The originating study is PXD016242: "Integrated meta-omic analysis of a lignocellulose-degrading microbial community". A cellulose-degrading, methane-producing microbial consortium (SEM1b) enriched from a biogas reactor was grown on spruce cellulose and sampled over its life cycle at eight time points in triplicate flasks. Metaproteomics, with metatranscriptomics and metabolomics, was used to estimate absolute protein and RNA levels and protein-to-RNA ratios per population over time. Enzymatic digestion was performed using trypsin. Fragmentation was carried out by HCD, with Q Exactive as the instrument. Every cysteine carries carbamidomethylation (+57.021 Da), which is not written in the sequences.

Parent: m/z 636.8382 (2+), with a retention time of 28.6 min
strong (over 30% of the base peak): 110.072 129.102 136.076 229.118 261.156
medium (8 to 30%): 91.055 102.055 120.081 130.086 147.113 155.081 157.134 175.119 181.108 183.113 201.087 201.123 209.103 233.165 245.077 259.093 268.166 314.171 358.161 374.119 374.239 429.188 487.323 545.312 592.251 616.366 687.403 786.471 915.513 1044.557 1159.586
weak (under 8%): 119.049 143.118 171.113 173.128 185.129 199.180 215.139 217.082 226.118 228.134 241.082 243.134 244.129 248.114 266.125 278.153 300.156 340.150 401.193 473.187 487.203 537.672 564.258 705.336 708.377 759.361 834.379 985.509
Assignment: IDEEVAELINK
How sure: 0.99
Not ruled out: none found
Formula: C55H93N13O21
Theoretical neutral mass: 1271.6609 Da
Bonds covered: 10 of 10
Precursor neutral mass: 1271.662 Da
Residues the ladder does not order: none
What each peak is: 229.12 (b2), 129.10 (y1-H2O), 261.16 (y2), 201.12 (a2), 102.06 (E immonium), 147.11 (y1), 687.40 (y6), 130.09 (y1-NH3), 374.12 (internal DEE), 786.47 (y7), 1159.59 (y10), 374.24 (y3), 358.16 (b3), 314.17 (internal AEL), 487.32 (y4), 1044.56 (y9), 616.37 (y5), 915.51 (y8), 244.13 (y2-NH3), 300.16 (internal EVA), 487.20 (b4), 340.15 (b3-H2O), 473.19 (internal DEEV)